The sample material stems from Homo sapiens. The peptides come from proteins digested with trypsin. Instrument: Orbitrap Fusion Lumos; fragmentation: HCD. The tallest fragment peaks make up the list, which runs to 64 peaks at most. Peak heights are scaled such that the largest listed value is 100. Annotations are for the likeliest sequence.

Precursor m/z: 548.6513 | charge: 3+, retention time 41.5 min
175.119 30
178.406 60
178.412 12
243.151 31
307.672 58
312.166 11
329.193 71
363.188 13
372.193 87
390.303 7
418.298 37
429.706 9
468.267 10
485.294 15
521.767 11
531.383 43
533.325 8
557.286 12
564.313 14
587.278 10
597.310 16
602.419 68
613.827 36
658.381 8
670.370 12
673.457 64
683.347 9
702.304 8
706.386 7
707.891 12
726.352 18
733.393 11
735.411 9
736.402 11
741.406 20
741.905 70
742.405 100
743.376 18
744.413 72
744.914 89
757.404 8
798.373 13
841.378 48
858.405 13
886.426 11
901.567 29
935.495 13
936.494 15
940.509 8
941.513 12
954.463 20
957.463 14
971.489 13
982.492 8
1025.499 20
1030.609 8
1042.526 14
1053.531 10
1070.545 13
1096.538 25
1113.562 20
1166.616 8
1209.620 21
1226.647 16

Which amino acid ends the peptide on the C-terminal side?
Arginine (R).

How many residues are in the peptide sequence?
It has 12 residues.

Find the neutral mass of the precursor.
Mass (neutral) 1642.932 Da, computed as (m/z − 1.00728) × 3.

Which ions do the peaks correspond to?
{"y6++": 372.193, "y3+": 329.193, "b3+": 602.419, "b4+": 673.457, "y5++": 307.672, "y7-NH3+": 841.378, "b2+": 531.383, "b1+": 418.298, "y11++": 613.827, "y4++": 243.151, "y1+": 175.119, "b6+": 901.567, "y10-NH3+": 1096.538, "y11-NH3+": 1209.620, "y9-NH3+": 1025.499, "y8-NH3+": 954.463, "y10+": 1113.562, "y6-NH3+": 726.352, "y6+": 743.376, "y11+": 1226.647, "y5-NH3+": 597.310, "y4+": 485.294, "y9+": 1042.526, "y7+": 858.405, "y6-H2O++": 363.188, "y8+": 971.489, "y10++": 557.286, "y3-NH3+": 312.166, "y9++": 521.767, "y4-NH3+": 468.267, "b11++": 735.411, "y7++": 429.706, "b9++": 658.381, "b7+": 1030.609, "a1+": 390.303}

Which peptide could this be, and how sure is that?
{"(tmtpro)-LLAALDEERPGR": "99%"}

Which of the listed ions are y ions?
y1, y3, y4, y5, y6, y7, y8, y9, y10 and y11.